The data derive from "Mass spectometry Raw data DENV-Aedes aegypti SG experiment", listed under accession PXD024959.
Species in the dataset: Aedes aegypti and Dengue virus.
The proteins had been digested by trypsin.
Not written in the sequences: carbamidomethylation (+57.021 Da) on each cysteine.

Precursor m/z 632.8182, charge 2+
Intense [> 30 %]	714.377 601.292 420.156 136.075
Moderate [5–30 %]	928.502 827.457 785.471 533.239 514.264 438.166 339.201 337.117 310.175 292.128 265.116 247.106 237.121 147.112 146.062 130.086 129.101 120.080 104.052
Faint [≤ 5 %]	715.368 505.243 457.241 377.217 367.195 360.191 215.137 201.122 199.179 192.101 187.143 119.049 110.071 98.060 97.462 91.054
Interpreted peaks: 104.05 -> immonium M; 120.08 -> immonium F; 129.10 -> y1-18; 130.09 -> y1-17; 136.08 -> immonium Y; 146.06 -> a1; 147.11 -> y1; 187.14 -> int. TL-28; 201.12 -> int. LS; 215.14 -> int. TL; 237.12 -> int. YT-28; 247.11 -> int. YT-18; 265.12 -> int. YT; 292.13 -> int. SGF; 310.18 -> y2; 337.12 -> b2; 420.16 -> b3-18; 438.17 -> b3; 457.24 -> y3; 514.26 -> y4; 533.24 -> b4-18; 601.29 -> y5; 714.38 -> y6; 827.46 -> y7; 928.50 -> y8
Candidates:
1. [+42.0106]-MYTLLSGFYK - 99%
Formula: C61H89N11O16S | Precursor error: +0.7 ppm | Explained intensity: 89% | Cleavages seen: 8 of 9 | From protein: ADP-ribosylation factor-related protein 1 (5573310, Q16T31) | Protein positions: 1-10 | Species: Aedes aegypti | Neutral mass: 1263.622 Da